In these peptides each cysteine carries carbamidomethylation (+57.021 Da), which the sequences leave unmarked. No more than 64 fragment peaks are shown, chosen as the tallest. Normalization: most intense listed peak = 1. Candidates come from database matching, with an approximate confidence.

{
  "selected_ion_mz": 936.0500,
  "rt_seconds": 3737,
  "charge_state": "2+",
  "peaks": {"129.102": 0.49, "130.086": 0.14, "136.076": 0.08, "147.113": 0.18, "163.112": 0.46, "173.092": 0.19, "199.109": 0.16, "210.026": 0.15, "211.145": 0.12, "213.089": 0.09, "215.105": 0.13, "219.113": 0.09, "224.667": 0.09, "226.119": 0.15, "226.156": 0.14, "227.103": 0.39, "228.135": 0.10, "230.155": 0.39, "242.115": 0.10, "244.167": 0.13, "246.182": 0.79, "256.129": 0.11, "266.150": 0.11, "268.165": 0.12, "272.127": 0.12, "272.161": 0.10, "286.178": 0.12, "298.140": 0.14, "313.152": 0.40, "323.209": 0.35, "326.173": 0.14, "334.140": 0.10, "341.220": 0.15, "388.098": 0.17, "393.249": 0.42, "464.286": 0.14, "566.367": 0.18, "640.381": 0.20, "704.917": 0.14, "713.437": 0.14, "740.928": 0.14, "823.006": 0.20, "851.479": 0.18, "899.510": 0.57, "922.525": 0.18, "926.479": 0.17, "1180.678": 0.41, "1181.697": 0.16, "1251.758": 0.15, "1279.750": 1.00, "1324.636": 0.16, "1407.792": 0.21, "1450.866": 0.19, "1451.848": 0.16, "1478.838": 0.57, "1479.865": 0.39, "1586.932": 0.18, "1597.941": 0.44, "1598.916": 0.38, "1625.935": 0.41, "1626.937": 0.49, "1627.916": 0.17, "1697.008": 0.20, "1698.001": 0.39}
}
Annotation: 147.113: y1 +K; 246.182: y2 +V; 393.249: y3 +F; 464.286: y4 +A; 173.092: b2 +TA; 286.178: b3 +I; 899.510: b8; 1180.678: b11 +PAL; 1279.750: b12 +V; 640.381: b12++; 1407.792: b13 +Q; 1478.838: b14 +A; 1625.935: b15 +F; 129.102: y1-H2O; 130.086: y1-NH3; 268.165: b3-H2O; 1251.758: a12; 272.161: internal-AIS; 341.220: internal-LVQ; 1626.937: b15 iso1
ID: TAISALWRPALVQAFVK 0.90; alternatively TAISALRWPALVQAFVK 0.10
Two adjacent residues could be the other way round.
Precursor error: +1.4 ppm; Bond coverage: 9 of 16; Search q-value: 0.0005; Observed mass: 1870.085 Da; Residues the ladder does not order: T1-A2, S4-R8, P9-L11

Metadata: Digestion: trypsin. The instrument was Q Exactive HF, and the fragmentation method was HCD.